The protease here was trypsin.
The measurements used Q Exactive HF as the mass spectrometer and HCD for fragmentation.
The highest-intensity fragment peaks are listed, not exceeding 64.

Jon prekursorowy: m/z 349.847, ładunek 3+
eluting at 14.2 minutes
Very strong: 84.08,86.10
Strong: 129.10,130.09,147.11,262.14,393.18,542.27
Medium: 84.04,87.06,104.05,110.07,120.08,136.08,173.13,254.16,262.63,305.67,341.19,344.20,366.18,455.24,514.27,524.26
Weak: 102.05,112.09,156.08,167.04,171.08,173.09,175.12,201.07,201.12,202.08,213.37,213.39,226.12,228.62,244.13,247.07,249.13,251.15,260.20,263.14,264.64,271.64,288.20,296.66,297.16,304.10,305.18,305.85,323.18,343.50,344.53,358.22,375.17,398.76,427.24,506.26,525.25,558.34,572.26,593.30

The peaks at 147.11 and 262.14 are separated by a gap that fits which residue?
The distance between the peaks is 115.03, which fits the residue mass of aspartate (D), 115.03.

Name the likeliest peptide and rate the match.
RPSNSIMDK
Match probability: 0.99

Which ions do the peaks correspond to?
immonium K-NH3 at 84.08 | immonium L/I at 86.10 | immonium N at 87.06 | immonium M at 104.05 | immonium R-NH3 at 112.09 | y1-H2O at 129.10 | y1-NH3 at 130.09 | y1 at 147.11 | internal SI-CO at 173.13 | internal SI at 201.12 | internal SN at 202.08 | y2-H2O at 244.13 | internal MD at 247.07 | b2 at 254.16 | y2 at 262.14 | b5-H2O++ at 262.63 | b5++ at 271.64 | b3-H2O at 323.18 | b3 at 341.19 | y3-H2O at 375.17 | y3 at 393.18 | a4 at 427.24 | b4 at 455.24 | y4 at 506.26 | a5 at 514.27 | b5-H2O at 524.26 | b5 at 542.27 | y5 at 593.30